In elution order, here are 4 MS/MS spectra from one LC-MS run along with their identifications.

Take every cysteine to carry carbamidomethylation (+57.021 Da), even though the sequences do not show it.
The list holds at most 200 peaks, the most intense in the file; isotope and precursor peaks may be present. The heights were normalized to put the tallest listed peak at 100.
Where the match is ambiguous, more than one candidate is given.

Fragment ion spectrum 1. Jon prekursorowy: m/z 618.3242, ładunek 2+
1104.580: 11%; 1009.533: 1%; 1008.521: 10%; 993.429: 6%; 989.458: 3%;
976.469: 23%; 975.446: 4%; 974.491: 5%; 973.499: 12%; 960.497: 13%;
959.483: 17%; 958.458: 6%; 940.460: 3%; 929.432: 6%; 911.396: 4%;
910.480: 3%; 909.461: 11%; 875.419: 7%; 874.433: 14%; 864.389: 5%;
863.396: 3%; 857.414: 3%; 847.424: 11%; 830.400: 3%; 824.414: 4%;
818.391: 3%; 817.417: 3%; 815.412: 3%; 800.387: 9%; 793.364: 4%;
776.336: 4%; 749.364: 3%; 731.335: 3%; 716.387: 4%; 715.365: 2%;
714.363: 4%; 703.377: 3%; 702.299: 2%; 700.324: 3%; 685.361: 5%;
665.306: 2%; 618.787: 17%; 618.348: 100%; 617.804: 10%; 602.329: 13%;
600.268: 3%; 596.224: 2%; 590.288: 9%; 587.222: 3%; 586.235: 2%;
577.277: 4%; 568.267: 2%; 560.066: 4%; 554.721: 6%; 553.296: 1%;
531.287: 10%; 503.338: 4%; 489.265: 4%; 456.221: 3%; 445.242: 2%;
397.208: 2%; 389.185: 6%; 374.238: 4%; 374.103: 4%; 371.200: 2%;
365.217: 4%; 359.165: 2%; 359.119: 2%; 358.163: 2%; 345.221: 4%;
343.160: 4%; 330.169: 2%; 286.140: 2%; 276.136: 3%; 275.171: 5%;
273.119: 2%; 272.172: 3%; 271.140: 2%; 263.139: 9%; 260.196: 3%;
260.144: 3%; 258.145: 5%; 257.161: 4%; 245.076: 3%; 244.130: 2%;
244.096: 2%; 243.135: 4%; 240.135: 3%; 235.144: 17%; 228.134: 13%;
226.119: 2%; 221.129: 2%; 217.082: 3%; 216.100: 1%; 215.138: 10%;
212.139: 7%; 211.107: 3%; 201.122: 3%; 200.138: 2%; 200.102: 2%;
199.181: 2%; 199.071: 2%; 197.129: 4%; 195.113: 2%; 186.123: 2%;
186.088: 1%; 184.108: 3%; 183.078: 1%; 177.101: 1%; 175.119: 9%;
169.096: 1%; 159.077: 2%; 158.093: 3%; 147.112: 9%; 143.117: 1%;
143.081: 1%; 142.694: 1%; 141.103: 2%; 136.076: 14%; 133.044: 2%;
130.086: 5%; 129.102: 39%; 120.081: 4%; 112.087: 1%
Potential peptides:
1) VYVGNLGNNASK - 99%
Modified residues: none | Calculated monoisotopic mass: 1234.6306 Da | Bond coverage: 6 of 11 | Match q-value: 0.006 | Residues whose order the peaks leave open: V1-Y2, G4-L6, N9-S11
Ion assignments:
y1-H2O	129.102
y1-NH3	130.086
immonium Y	136.076
y1	147.112
a2	235.144
b2	263.139
int. VGN	271.140
int. NAS	273.119
y6	590.288
b7-H2O	685.361
b7	703.377
b8-NH3	800.387
b8	817.417
y9-NH3	857.414
y9	874.433
y10	973.499

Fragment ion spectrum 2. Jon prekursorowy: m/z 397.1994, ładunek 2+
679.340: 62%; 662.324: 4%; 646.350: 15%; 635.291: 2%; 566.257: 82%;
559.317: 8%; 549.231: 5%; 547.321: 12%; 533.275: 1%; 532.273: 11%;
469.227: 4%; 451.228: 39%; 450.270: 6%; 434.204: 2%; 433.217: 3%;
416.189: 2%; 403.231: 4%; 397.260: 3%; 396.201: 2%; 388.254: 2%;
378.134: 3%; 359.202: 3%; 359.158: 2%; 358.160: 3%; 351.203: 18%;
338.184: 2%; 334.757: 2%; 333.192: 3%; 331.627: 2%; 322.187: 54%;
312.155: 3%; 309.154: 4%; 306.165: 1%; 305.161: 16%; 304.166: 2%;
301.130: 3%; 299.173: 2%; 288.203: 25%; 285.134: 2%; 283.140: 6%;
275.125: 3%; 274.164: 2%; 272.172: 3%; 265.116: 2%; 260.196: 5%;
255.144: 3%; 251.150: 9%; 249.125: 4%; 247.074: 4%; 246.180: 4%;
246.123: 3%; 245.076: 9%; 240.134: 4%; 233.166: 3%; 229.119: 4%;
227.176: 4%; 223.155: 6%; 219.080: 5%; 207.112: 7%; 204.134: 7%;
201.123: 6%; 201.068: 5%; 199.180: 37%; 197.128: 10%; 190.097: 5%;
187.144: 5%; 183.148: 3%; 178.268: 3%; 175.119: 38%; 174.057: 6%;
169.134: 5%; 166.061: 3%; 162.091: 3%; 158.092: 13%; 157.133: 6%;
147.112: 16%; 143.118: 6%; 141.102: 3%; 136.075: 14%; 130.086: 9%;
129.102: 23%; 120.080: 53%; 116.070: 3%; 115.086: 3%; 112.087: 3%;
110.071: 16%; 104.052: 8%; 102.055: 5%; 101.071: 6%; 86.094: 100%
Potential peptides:
1) MDPVFGK - 95%
Modified residues: none | Calculated monoisotopic mass: 792.3840 Da | Bond coverage: 5 of 6 | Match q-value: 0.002 | Residues whose order the peaks leave open: M1-D2
Ion assignments:
immonium M	104.052
immonium F	120.080
y1-H2O	129.102
y1-NH3	130.086
y1	147.112
y2	204.134
a2	219.080
b2	247.074
y5^2+	274.164
y3-H2O	333.192
y3	351.203
y4	450.270
y5	547.321

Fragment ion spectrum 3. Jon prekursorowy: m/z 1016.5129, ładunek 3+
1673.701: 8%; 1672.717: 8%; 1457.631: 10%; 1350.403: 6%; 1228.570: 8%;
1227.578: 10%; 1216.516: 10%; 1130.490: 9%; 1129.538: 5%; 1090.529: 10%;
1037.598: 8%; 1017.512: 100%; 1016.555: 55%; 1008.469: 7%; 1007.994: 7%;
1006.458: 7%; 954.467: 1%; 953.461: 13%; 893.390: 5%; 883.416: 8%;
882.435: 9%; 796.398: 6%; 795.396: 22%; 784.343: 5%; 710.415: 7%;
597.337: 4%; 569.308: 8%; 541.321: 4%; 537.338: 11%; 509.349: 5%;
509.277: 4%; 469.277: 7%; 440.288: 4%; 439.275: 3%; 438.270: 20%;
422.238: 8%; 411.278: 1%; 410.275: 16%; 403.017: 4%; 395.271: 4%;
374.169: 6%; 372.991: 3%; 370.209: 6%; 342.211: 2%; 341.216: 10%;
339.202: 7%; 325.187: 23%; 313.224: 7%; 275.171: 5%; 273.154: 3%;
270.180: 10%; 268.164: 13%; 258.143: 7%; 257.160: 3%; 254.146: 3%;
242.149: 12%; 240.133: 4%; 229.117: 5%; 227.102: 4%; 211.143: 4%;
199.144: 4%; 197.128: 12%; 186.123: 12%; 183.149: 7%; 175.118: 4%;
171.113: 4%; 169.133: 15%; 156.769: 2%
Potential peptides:
1) SGKPVAGIVVEPIQSEGGDHHASPEFFQK - 99%
Modified residues: none | Calculated monoisotopic mass: 3046.5148 Da | Bond coverage: 15 of 28 | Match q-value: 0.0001 | Residues whose order the peaks leave open: S1-K3, A6-G7, V9-E11, P12-Q14, S15-D19, P24-E25, Q28-K29
Ion assignments:
int. AGI	242.149
y2-H2O	257.160
y2-NH3	258.143
int. PVA	268.164
int. GIV	270.180
b3	273.154
y2	275.171
int. PVAG	325.187
int. PIQ	339.202
int. VAGI	341.216
a4	342.211
b4	370.209
int. PEF	374.169
y3	422.238
int. PVAGI	438.270
int. PVAGI 13C	439.275
b5	469.277
int. PVAGIV	537.338
y4	569.308
b7	597.337
b8	710.415
y14-H2O^2+	784.343
y6	795.396
y6 13C	796.398
y7	882.435
y8	953.461
y8 13C	954.467
b11	1037.598
y9	1090.529
y10	1227.578
y15	1672.717

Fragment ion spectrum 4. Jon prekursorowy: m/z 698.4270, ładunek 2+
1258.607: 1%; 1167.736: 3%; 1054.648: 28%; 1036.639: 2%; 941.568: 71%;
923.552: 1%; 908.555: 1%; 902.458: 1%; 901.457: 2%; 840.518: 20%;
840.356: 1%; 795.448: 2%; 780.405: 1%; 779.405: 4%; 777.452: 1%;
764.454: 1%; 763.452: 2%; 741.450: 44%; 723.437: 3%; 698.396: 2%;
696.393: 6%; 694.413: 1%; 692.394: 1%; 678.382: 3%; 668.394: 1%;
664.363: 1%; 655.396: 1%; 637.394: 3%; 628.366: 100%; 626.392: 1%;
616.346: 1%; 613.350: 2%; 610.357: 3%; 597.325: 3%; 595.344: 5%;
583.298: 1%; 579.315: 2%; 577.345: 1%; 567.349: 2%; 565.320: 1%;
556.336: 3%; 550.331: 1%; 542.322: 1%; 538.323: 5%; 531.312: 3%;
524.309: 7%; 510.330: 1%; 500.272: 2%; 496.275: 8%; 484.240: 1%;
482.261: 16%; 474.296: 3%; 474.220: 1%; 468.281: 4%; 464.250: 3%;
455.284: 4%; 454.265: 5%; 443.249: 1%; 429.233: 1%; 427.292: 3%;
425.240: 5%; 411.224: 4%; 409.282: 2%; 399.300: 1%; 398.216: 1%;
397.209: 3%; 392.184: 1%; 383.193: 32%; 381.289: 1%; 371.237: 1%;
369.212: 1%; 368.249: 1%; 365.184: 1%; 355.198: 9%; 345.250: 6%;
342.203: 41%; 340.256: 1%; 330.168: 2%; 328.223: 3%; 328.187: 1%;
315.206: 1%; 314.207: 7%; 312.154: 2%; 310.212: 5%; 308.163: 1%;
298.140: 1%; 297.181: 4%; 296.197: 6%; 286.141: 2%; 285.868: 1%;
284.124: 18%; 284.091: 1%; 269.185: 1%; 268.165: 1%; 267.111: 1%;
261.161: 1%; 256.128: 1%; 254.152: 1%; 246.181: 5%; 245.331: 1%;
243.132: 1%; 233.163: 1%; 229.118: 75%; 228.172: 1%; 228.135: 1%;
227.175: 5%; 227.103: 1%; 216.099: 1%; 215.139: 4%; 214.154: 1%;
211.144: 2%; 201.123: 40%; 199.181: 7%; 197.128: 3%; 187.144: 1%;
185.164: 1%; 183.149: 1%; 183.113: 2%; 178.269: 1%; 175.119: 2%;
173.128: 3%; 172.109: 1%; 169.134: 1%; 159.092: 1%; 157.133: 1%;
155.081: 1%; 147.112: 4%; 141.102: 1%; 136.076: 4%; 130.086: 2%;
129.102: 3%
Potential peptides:
1) DLLITVLPGEVVK - 98%
Modified residues: none | Calculated monoisotopic mass: 1394.8385 Da | Bond coverage: 11 of 12 | Residues whose order the peaks leave open: D1-L2
Ion assignments:
y1-H2O	129.102
y1-NH3	130.086
y1	147.112
int. PG	155.081
int. LP-CO	183.149
int. IT-CO	187.144
int. IT-H2O	197.128
int. LL-CO	199.181
a2	201.123
int. LP	211.144
int. IT	215.139
int. LL	227.175
y2-H2O	228.172
b2	229.118
y2	246.181
int. LPG	268.165
int. PGE	284.124
int. GEV	286.141
int. VLP	310.212
a3	314.207
int. EVV	328.187
y3-NH3	328.223
int. LLI	340.256
b3	342.203
y3	345.250
int. PGEV	383.193
int. LPGE	397.209
int. LPGE 13C	398.216
a4	427.292
b4	455.284
y4	474.296
int. PGEVV	482.261
y5	531.312
b5-H2O	538.323
b5	556.336
y6-H2O	610.357
y6	628.366
b6-H2O	637.394
b6	655.396
y7-H2O	723.437
y7	741.450
y8	840.518
y9-H2O	923.552
y9	941.568
y10-H2O	1036.639
y10	1054.648
y11	1167.736

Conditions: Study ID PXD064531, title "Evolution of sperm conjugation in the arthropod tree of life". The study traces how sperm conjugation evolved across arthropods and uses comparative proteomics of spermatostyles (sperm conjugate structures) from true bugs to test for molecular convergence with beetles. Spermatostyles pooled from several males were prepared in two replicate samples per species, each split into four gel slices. Sample details: organism: Cuerna striata; material: spermatostyles (pooled from several males); extract: SDS-PAGE gel slice, in-gel tryptic digest; fraction: gel slice 2. The protease used was trypsin. Spectrometer: Orbitrap Fusion Lumos.